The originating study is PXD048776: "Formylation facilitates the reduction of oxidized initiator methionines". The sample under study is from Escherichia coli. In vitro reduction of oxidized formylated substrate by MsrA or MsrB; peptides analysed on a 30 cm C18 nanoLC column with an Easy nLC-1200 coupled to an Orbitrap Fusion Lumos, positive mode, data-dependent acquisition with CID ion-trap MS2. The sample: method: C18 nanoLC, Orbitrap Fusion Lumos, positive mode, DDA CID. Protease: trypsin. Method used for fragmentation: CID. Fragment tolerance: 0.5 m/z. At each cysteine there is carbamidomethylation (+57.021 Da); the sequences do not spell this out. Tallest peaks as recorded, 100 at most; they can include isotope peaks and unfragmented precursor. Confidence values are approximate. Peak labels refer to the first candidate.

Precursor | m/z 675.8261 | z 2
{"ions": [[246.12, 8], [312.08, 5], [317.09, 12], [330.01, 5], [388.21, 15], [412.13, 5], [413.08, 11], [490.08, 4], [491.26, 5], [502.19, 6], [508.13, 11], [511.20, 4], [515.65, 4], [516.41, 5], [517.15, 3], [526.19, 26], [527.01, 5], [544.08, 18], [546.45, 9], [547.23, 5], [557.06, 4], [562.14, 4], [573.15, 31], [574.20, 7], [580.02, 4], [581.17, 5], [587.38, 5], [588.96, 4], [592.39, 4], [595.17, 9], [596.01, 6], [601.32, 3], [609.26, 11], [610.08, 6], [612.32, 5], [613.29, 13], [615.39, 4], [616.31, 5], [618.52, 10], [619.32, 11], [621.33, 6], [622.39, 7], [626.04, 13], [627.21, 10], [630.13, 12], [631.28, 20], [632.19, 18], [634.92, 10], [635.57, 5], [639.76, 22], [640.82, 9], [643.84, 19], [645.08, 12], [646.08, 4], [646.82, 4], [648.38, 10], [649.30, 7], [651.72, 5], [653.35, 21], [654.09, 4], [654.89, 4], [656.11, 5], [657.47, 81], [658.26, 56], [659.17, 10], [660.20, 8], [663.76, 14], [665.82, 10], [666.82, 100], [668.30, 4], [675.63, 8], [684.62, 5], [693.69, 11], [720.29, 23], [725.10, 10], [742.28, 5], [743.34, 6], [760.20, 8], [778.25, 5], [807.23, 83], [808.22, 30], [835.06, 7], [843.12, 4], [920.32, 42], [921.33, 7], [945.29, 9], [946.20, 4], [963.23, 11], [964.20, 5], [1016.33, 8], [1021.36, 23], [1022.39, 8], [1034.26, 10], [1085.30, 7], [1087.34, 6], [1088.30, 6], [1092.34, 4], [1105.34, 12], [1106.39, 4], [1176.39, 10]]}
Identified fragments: 246.12 is y2 | 317.09 is y3 | 388.21 is y4 | 573.15 is y6 | 720.29 is y7 | 807.23 is y8 | 920.32 is y9 | 1021.36 is y10 | 1092.34 is y11 | 330.01 is b5 | 544.08 is b7 | 631.28 is b8 | 778.25 is b9 | 963.23 is b11 | 1034.26 is b12 | 1105.34 is b13 | 1176.39 is b14 | 312.08 is b5-H2O | 413.08 is b6-H2O | 526.19 is b7-H2O | 760.20 is b9-H2O | 945.29 is b11-H2O | 1016.33 is b12-H2O | 1087.34 is b13-H2O | 666.82 is parent-H2O^2 | 527.01 is b7-H2O 13C | 574.20 is y6 13C | 808.22 is y8 13C | 921.33 is y9 13C | 964.20 is b11 13C | 1022.39 is y10 13C | 1106.39 is b13 13C
Top candidate: GGGSATLSM(+15.99)GQAAAR
Match probability: 0.99
Calculated mass: 1349.6358 Da; Explained intensity: 47%; Bond coverage: 10 of 14; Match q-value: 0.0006; Protein match: Malate dehydrogenase (mdh, P61891); Location: 219-233; Species: Escherichia coli; Precursor neutral mass: 1349.638 Da; Order not shown by the fragments: G1-S4, G10-Q11